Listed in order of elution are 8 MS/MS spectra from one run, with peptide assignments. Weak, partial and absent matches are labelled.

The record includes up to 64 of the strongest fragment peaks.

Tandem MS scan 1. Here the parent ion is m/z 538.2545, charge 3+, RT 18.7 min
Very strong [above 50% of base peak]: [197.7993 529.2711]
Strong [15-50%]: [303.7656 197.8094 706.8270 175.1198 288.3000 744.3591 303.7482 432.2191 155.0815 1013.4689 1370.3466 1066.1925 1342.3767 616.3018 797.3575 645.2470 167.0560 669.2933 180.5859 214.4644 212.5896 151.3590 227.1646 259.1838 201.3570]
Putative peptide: AGAGGERPGDQSPGAER isolated at M+1
Chance of being right: 90%
Monoisotopic mass: 1610.7397 Da
Intensity explained: 31%
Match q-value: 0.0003
Stretches of unproven order: A1-A3, G4-R7, P8-D10, G14-E16
Identified fragments: 175.1198 y1; 432.2191 y4; 529.2711 y5; 616.3018 y6; 706.8270 y14++; 744.3591 y7; 1013.4689 y10

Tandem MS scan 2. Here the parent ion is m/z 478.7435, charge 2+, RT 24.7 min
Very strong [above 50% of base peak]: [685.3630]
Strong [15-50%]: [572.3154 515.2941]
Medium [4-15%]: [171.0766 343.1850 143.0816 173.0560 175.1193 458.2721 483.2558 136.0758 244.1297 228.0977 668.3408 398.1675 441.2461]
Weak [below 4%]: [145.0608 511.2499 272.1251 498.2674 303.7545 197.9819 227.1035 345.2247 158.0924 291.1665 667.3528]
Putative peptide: DGVP(ox)GGP(ox)GIR
Chance of being right: 90%
Monoisotopic mass: 955.4723 Da
Precursor mass error: +0.1 ppm
Intensity explained: 93%
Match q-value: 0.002
Stretches of unproven order: D1-G2, G8-I9
Identified fragments: 143.0816 int. P(ox)G-CO; 145.0608 a2; 158.0924 y1-NH3; 171.0766 int. P(ox)G; 173.0560 b2; 175.1193 y1; 228.0977 int. P(ox)GG; 244.1297 a3; 272.1251 b3; 343.1850 y7++; 345.2247 y3; 398.1675 int. P(ox)GGP(ox)G; 441.2461 y4-NH3; 458.2721 y4; 498.2674 y5-NH3; 511.2499 int. P(ox)GGP(ox)GI; 515.2941 y5; 572.3154 y6; 668.3408 y7-NH3; 685.3630 y7

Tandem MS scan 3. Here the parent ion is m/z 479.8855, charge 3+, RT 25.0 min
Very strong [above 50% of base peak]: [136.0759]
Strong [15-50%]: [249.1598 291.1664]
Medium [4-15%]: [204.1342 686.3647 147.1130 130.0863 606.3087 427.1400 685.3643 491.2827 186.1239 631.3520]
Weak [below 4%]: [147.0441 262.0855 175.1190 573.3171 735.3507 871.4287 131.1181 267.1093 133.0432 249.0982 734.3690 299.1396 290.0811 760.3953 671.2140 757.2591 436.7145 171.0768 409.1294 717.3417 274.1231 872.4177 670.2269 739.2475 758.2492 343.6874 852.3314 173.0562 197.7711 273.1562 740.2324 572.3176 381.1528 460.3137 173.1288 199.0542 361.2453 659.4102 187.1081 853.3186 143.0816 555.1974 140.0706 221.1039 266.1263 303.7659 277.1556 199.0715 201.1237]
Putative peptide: YIC(cam)EHQDSISGK isolated at M+1
Chance of being right: 55%
Close rivals: YIC(cam)EHQ(deam)DSISGK - 30%
Identified fragments under the best match: 130.0863 y1-NH3; 133.0432 immonium C(cam); 136.0759 immonium Y; 147.1130 y1; 173.1288 int. SI-CO; 186.1239 y2-H2O; 187.1081 y2-NH3; 201.1237 int. SI; 204.1342 y2; 249.0982 int. EH-H2O; 249.1598 a2; 262.0855 int. C(cam)E-CO; 266.1263 int. HQ; 267.1093 int. EH; 273.1562 y3-H2O; 274.1231 int. IC(cam); 277.1556 b2; 290.0811 int. C(cam)E; 291.1664 y3; 381.1528 int. HQD; 409.1294 int. C(cam)EH-H2O; 427.1400 int. C(cam)EH; 491.2827 y5; 555.1974 int. C(cam)EHQ; 606.3087 y6; 717.3417 y7-NH3; 734.3690 y7; 871.4287 y8

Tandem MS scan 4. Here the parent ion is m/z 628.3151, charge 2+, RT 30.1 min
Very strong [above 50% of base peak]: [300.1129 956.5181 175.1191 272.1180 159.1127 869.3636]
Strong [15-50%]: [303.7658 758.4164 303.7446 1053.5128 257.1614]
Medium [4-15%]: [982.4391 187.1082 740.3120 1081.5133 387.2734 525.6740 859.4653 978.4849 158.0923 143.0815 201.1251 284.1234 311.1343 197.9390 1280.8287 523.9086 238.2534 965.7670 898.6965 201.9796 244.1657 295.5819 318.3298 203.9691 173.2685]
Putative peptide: C(pyrocam)RPTNQEIVR
Chance of being right: 75%
Identified fragments: 158.0923 y1-NH3; 175.1191 y1; 257.1614 y2-NH3; 272.1180 a2; 300.1129 b2; 387.2734 y3; 740.3120 b6; 758.4164 y6; 859.4653 y7; 869.3636 b7; 956.5181 y8; 982.4391 b8; 1053.5128 a9; 1081.5133 b9

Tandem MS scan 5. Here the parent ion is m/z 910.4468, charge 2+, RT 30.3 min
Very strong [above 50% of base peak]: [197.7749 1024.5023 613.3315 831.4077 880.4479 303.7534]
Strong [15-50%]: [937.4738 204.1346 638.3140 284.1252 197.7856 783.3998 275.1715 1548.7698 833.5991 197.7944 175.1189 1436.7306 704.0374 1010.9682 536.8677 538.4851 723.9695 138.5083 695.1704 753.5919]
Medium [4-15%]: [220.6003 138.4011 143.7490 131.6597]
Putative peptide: TGP(ox)P(ox)GPSGISGPP(ox)GPP(ox)GAAGK
Chance of being right: 30%
Close rivals: TGPP(ox)GP(ox)SGISGPP(ox)GPP(ox)GAAGK - 5%
Identified fragments under the best match: 204.1346 y2; 275.1715 y3; 284.1252 int. GP(ox)P(ox); 613.3315 y7; 783.3998 y9; 831.4077 y19++; 880.4479 y10; 937.4738 y11; 1024.5023 y12; 1548.7698 y18

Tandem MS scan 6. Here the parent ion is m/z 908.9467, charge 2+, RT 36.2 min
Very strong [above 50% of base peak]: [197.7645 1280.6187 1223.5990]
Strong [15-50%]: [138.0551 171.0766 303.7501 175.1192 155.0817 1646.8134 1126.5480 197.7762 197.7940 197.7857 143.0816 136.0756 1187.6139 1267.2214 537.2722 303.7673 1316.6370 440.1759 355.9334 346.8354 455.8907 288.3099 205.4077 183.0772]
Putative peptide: GP(ox)P(ox)GPVGPP(ox)GLAGPP(ox)GESGR
Chance of being right: 30%
Identified fragments: 143.0816 a2; 171.0766 b2; 175.1192 y1; 537.2722 b6; 1126.5480 y12; 1223.5990 y13; 1280.6187 y14; 1646.8134 y18

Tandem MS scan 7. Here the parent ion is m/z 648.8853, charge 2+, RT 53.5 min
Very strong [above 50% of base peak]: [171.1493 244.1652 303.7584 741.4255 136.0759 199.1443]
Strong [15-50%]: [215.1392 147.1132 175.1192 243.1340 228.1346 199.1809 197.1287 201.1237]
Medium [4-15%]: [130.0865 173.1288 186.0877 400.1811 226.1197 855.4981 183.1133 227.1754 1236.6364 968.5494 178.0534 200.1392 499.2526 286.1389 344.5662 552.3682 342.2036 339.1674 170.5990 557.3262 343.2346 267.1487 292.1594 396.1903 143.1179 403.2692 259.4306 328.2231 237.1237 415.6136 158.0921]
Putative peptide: VVLELNADVVPK isolated at M+1
Chance of being right: 99%
Monoisotopic mass: 1294.7497 Da
Intensity explained: 36%
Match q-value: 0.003
Stretches of unproven order: L3-E4, L5-A7, D8-V9
Identified fragments: 130.0865 y1-NH3; 147.1132 y1; 171.1493 a2; 199.1443 b2; 244.1652 y2; 286.1389 int. ADV; 342.2036 int. VLE; 343.2346 y3; 400.1811 int. NADV; 557.3262 y5; 855.4981 y8

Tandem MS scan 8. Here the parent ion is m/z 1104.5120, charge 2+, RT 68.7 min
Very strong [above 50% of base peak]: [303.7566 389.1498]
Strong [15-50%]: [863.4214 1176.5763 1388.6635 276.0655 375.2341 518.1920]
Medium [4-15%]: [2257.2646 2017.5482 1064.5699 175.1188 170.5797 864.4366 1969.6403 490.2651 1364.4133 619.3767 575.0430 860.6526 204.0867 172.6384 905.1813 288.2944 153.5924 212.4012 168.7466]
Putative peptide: C(cam)DLELTSPDAEIPEFDLSR isolated at M+1
Chance of being right: 99%
Monoisotopic mass: 2206.0100 Da
Intensity explained: 51%
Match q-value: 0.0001
Stretches of unproven order: C1-D2, L5-S7, P8-D9, A10-I12, P13-F15, L17-S18
Identified fragments: 175.1188 y1; 276.0655 b2; 375.2341 y3; 389.1498 b3; 490.2651 y4; 518.1920 b4; 863.4214 y7; 1176.5763 y10; 1388.6635 y12

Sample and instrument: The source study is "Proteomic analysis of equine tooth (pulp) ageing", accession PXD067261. Origin (species): Equus caballus. Label-free proteomics of horse cheek tooth dental pulp to characterise protein changes with ageing and dental disease. Teeth came from mature adult, old healthy and diseased (apical infection) horses, with old healthy teeth as age-matched controls for disease. Conditions of this sample: material: dental pulp of cheek tooth; extract: guanidine hydrochloride extract. For digestion, trypsin was used. Data were collected on Q Exactive HF.